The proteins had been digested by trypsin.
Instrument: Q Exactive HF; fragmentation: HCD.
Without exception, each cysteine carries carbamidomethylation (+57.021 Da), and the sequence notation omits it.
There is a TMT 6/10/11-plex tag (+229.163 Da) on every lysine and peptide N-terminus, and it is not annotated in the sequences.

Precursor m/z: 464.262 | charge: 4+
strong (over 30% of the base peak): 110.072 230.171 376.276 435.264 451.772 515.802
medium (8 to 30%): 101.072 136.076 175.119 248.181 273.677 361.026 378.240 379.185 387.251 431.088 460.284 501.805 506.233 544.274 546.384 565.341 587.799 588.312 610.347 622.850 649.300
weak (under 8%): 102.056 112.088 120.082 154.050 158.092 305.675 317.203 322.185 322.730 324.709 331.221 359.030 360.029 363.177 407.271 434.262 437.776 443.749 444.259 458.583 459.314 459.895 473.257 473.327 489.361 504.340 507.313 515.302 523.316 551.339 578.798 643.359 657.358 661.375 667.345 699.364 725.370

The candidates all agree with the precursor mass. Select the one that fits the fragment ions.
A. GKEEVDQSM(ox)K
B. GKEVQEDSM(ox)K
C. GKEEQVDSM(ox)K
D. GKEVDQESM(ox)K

The answer is C. Count of matched b and y ions: 8 for A, 9 for B, 11 for C and 7 for D.

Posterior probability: 99%
Assigned peaks: y1 +K 376.276, y2 +M(ox) 523.316, y3 +S 610.347, y3²⁺ 305.675, y4 +D 725.370, b2²⁺ +GK 322.730, b3²⁺ +E 387.251, b4²⁺ +E 451.772, b5²⁺ +Q 515.802, b6²⁺ +V 565.341, b7²⁺ +D 622.850, y2-CH4SO 459.314, y3-CH4SO²⁺ 273.677, y4-CH4SO 661.375, b3-H2O²⁺ 378.240, b8-H2O²⁺ 657.358, immonium Q 101.072, immonium E 102.056, intact tag 230.171